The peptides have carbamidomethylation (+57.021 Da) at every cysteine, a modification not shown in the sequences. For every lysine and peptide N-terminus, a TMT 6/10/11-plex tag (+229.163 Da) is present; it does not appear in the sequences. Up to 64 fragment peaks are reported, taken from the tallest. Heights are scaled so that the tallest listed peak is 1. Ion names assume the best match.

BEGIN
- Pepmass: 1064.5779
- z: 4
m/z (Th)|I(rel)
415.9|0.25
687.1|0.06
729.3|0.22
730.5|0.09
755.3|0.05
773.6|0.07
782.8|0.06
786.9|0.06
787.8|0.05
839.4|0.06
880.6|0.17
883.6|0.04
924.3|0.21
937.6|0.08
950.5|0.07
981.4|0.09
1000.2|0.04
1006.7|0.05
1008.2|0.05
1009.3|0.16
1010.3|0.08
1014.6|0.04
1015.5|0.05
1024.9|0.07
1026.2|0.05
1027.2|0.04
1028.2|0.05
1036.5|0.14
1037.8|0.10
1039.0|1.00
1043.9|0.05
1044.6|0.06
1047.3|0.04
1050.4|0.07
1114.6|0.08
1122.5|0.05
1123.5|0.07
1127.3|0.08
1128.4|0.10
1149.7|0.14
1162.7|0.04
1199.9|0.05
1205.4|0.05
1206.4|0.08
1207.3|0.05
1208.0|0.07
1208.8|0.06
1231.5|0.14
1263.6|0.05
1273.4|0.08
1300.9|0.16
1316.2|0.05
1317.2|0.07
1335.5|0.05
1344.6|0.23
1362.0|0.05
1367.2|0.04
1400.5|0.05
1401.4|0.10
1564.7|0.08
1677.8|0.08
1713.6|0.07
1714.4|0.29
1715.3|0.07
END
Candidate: unknown
Neutral mass: 4254.282 Da

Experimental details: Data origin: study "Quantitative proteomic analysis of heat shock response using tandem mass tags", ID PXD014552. Taxonomy: Saccharomyces cerevisiae. Yeast proteome changes during the heat shock response were quantified with TMT 2-plex labelling to assess the precision of peptide-level quantitation using multinotch MS3. Each labelled mix combines two conditions, was fractionated by basic-pH reversed-phase chromatography, and was analysed as a series of fractions; three such experiments were run. Reduction (TCEP), alkylation (iodoacetamide), chloroform-methanol cleanup, trypsin digestion, Sep-Pak desalting, TMT 2-plex labelling, basic-pH C18 fractionation into super-fractions, nano-LC C18 on Orbitrap Fusion/Lumos with CID MS2 ion trap and SPS-HCD MS3 (multinotch). Conditions of this sample: run type: fraction series; method: TMT 2-plex, multinotch SPS-MS3, Orbitrap Fusion; fraction: super-fraction 8. Fragment tolerance: 0.5 m/z.